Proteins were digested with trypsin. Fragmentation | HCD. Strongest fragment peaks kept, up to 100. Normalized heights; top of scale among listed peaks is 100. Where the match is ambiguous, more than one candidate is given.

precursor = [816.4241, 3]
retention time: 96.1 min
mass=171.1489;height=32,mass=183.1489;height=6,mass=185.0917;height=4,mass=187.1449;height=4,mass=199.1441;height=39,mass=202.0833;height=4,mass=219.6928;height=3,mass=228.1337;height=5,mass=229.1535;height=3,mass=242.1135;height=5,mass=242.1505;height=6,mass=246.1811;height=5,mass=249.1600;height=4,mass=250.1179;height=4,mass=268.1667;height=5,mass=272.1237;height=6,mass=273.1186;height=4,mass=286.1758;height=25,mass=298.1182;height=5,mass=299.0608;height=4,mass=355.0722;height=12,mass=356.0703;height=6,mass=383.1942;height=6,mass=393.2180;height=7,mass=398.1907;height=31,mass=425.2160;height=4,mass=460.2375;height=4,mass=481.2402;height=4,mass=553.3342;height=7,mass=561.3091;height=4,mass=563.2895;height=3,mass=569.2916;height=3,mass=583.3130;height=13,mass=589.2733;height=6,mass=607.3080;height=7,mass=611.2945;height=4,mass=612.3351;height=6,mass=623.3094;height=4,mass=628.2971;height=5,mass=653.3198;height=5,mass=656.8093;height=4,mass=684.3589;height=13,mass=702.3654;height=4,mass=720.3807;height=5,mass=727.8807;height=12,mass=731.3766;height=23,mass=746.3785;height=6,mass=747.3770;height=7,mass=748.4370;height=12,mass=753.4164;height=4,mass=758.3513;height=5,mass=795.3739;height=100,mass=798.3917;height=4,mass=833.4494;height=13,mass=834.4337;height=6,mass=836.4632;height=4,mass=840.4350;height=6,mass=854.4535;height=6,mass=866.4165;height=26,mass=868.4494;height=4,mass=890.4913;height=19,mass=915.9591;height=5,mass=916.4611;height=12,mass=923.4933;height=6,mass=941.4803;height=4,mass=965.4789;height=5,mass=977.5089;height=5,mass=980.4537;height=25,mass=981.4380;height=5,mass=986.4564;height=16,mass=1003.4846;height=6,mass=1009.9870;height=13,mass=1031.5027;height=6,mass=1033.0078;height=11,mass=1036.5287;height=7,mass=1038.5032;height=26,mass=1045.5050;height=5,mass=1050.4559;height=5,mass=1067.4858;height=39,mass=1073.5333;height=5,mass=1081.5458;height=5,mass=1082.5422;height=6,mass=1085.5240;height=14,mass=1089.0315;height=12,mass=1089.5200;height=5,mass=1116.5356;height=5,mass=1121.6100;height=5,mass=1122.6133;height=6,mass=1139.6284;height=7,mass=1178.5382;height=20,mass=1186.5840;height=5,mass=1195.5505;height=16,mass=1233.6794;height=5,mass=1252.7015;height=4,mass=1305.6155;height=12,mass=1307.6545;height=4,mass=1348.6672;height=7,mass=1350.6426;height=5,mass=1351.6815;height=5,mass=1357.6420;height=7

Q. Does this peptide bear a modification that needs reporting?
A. Yes, the peptide carries oxidation on M22.

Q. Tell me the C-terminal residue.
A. Lysine (K)

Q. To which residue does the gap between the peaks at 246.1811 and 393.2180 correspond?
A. The separation is 147.0369, consistent with methionine (M) with oxidation at residue mass 147.0354.

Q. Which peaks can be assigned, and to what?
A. 246.18 y2, 393.22 y3, 611.29 y5, 795.37 y7, 398.19 y7++, 866.42 y8, 980.45 y9, 1067.49 y10, 1195.55 y11, 1081.55 y21++, 199.14 b2, 286.18 b3, 553.33 b6, 1139.63 b12, 229.15 y2-NH3, 731.38 y7-CH4SO, 916.46 y9-CH4SO, 1003.48 y10-CH4SO, 1050.46 y10-NH3, 589.27 y11-H2O++, 268.17 b3-H2O, 1121.61 b12-H2O, 171.15 a2, 185.09 internal-SP, 202.08 internal-SN, 242.11 internal-SPG, 242.15 internal-LQ, 272.12 internal-PSS, 273.12 internal-SNA, 383.19 internal-PGID, 583.31 internal-PGIDLS, 1122.61 b12-H2O 13C

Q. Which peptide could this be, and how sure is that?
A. VVSPGIDLSGLTLQSNAPSSMM(+15.99)VK
How sure: 95%
Probable co-eluting peptide: YLGNTVDLSSFDFR [z=2] - 758.35 y6, 986.46 y8, 1085.52 y9, 1357.64 y12